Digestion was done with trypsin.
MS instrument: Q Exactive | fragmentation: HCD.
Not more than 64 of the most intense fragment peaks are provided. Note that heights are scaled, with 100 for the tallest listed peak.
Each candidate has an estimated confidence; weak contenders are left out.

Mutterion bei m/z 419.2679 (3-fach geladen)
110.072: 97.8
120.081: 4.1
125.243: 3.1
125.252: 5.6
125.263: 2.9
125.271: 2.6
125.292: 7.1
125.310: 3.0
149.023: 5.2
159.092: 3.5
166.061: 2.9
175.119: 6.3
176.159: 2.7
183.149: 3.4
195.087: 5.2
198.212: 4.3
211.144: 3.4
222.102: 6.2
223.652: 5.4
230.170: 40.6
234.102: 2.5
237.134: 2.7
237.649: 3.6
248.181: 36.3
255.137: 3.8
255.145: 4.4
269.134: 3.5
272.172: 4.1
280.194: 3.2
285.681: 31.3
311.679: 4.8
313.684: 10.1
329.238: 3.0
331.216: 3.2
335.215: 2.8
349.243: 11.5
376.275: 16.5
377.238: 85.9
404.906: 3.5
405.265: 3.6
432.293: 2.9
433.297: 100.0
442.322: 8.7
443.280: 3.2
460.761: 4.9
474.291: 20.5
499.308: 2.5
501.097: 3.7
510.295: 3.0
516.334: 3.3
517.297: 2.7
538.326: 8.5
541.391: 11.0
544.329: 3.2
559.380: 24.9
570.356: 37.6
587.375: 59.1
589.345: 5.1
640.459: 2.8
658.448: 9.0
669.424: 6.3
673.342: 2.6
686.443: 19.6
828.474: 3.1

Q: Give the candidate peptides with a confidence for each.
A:
- (tmt)-FPIVHGK(tmt) (confidence 99%)

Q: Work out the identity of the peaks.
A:
ion	m/z
immonium H	110.07
immonium F	120.08
int. PI-CO	183.15
int. HG	195.09
int. PI	211.14
cleaved tag	230.17
int. VH	237.13
y3 2+	285.68
y4 2+	335.22
a1	349.24
y1	376.28
b1	377.24
y2	433.30
b2	474.29
a3	559.38
y3	570.36
b3	587.38
a4	658.45
y4	669.42
b4	686.44

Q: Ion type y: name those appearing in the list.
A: y1, y2, y3 and y4.

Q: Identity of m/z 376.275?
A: Ion: y1. m/z: 376.275. Corresponds to the last residue (K), charge 1+.

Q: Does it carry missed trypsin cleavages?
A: None present.

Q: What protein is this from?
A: Ubiquitin carboxyl-terminal hydrolase (A0A8C4ZUP3), residues 158 to 164.